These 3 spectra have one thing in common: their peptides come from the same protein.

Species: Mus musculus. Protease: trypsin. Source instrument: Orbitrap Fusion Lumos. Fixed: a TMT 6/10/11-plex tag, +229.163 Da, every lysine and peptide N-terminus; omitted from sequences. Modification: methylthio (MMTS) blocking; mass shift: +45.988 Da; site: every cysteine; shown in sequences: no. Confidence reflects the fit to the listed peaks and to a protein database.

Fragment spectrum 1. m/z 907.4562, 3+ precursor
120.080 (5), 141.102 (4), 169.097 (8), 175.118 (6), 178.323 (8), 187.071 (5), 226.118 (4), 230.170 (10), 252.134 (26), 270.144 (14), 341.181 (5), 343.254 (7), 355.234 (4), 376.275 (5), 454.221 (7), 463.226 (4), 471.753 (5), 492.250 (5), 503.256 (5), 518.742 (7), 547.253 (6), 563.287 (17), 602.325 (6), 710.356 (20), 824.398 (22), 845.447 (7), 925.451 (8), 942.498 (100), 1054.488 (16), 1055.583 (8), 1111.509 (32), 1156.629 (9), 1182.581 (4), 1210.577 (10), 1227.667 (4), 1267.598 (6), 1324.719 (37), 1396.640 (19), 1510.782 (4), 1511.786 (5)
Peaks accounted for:
y1+	175.12
y4+	503.26
y4++	252.13
y5+	602.33
y8+	845.45
y9+	942.50
y9++	471.75
y10+	1055.58
y11+	1156.63
y12+	1227.67
y13+	1324.72
y15+	1510.78
b1+	343.25
b2+	492.25
b3+	563.29
b4+	710.36
b5+	824.40
b6+	925.45
b7+	1054.49
b8+	1111.51
b9+	1210.58
b10+	1267.60
b11+	1396.64
a9+	1182.58
internal PA-CO	141.10
internal PA	169.10
internal EG	187.07
internal PAT	270.14
internal PGSV	341.18
immonium F	120.08
whole tag	230.17
y15+ isotope	1511.79
Putative IDs:
  ICAFNTEGVGEPATIPGSVVAQER - 0.99

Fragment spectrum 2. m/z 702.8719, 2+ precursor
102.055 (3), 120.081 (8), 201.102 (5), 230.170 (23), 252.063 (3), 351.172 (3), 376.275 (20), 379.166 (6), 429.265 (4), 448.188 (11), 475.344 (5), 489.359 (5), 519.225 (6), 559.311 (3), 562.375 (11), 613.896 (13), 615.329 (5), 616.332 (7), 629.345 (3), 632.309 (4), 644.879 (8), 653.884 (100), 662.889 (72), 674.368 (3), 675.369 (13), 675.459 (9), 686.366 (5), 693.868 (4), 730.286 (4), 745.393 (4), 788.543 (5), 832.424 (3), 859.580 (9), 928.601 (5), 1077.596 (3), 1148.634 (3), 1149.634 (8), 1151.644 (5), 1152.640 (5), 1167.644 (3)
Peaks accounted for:
y1+	376.28
y2+	475.34
y3+	562.38
y4+	675.46
y5+	788.54
y6+	859.58
b1+	379.17
b4+	730.29
y7-H3PO4+	928.60
b2-H3PO4+	448.19
b3-H3PO4+	519.23
b4-H3PO4+	632.31
b5-H3PO4+	745.39
b6-H3PO4+	832.42
a1+	351.17
precursor-H3PO4++	653.88
precursor-H2O++	693.87
whole tag	230.17
Putative IDs:
  CS[Phospho]ALLSVK - 0.99

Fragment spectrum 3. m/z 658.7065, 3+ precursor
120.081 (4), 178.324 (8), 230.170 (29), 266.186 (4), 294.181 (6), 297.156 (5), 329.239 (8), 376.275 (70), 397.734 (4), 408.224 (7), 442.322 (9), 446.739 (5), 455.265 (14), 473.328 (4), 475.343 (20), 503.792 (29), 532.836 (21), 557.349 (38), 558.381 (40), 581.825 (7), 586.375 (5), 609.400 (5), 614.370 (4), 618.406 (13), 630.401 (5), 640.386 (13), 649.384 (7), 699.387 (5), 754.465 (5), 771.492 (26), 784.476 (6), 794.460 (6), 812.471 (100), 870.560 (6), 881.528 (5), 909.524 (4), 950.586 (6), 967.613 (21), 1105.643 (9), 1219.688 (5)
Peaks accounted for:
y1+	376.28
y2+	475.34
y8++	581.83
b1+	329.24
b2+	442.32
b3+	557.35
b6+	812.47
b7+	909.52
b9+	1105.64
b10+	1219.69
y3-H3PO4+	558.38
y5-H3PO4+	771.49
y6-H3PO4+	870.56
y7-H3PO4+	967.61
y8-H3PO4++	532.84
b4-H2O+	640.39
b6-H2O+	794.46
a6+	784.48
a7+	881.53
internal PPV	294.18
internal PPVN	408.22
whole tag	230.17
Putative IDs:
  VLDTPGPPVNVT[Phospho]VK - 0.99

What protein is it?
Titin (Ttn, A2ASS6).